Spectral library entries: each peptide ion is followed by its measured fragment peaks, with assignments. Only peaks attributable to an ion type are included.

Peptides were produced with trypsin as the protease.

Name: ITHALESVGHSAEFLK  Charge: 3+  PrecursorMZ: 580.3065
• 120.081,100 <F immonium>
• 129.102,63 <y(1)-H2O>
• 130.086,68 <y(1)-NH3>
• 147.113,85 <y(1)>
• 157.134,32 <internal AL-CO>
• 167.093,12 <internal GH-CO>
• 181.109,8 <internal HA-CO>
• 185.128,36 <internal AL>
• 187.145,10 <a(2)>
• 195.088,14 <internal GH>
• 209.104,38 <internal HA>
• 215.139,11 <b(2)>
• 239.114,19 <internal TH>
• 260.194,11 <y(2)>
• 322.188,10 <internal HAL>
• 352.197,13 <b(3)>
• 423.234,14 <b(4)>
• 694.371,46 <y(6)>
• 831.436,14 <y(7)>
• 888.459,36 <y(8)>
Posterior probability: 99%

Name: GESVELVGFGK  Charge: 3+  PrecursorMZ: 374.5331
• 84.044,23 <E-H2O immonium>
• 84.081,20 <K-NH3 immonium>
• 86.096,100 <L/I immonium>
• 102.055,12 <E immonium>
• 120.081,22 <F immonium>
• 129.102,22 <y(1)-H2O>
• 130.086,6 <y(1)-NH3>
• 147.113,12 <y(1)>
• 159.077,3 <a(2)>
• 186.124,5 <y(2)-H2O>
• 187.071,10 <b(2)>
• 204.134,23 <y(2)>
• 256.092,3 <b(3)-H2O>
• 351.201,3 <y(3)>
• 408.224,25 <y(4)>
• 507.290,6 <y(5)>
Posterior probability: 99%

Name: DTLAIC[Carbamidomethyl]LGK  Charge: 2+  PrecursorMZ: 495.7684
• 74.060,5 <T immonium>
• 84.081,8 <K-NH3 immonium>
• 86.096,100 <L/I immonium>
• 88.039,5 <a(1)>
• 129.102,9 <y(1)-H2O>
• 133.043,5 <C(cam) immonium>
• 147.113,6 <y(1)>
• 157.134,5 <internal LA-CO>
• 185.128,4 <internal LA>
• 189.087,24 <a(2)>
• 199.071,8 <b(2)-H2O>
• 204.134,11 <y(2)>
• 217.082,14 <b(2)>
• 246.126,5 <internal IC[Carbamidomethyl]-CO>
• 274.122,7 <internal IC[Carbamidomethyl]>
• 312.155,11 <b(3)-H2O>
• 317.218,10 <y(3)>
• 345.159,7 <internal AIC[Carbamidomethyl]>
• 458.242,3 <internal LAIC[Carbamidomethyl]>
• 477.248,14 <y(4)>
• 590.332,15 <y(5)>
• 661.369,21 <y(6)>
• 774.453,8 <y(7)>
Posterior probability: 99%

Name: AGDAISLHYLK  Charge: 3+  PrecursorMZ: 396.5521
• 84.081,30 <K-NH3 immonium>
• 86.097,100 <L/I immonium>
• 101.071,16 <a(2)>
• 110.071,35 <H immonium>
• 129.066,18 <b(2)>
• 129.102,15 <y(1)-H2O>
• 130.087,13 <y(1)-NH3>
• 147.113,14 <y(1)>
• 157.134,18 <internal AI-CO>
• 159.076,6 <internal DA-CO>
• 173.056,2 <internal GD>
• 173.129,19 <internal IS-CO>
• 185.129,2 <internal AI>
• 187.071,5 <internal DA>
• 201.124,2 <internal IS>
• 244.094,13 <b(3)>
• 260.198,3 <y(2)>
• 301.130,6 <internal HY>
• 338.183,13 <internal SLH>
• 414.214,2 <internal LHY>
• 423.261,6 <y(3)>
• 501.245,8 <internal SLHY>
• 560.316,6 <y(4)>
• 673.402,3 <y(5)>
• 760.433,18 <y(6)>
Posterior probability: 99%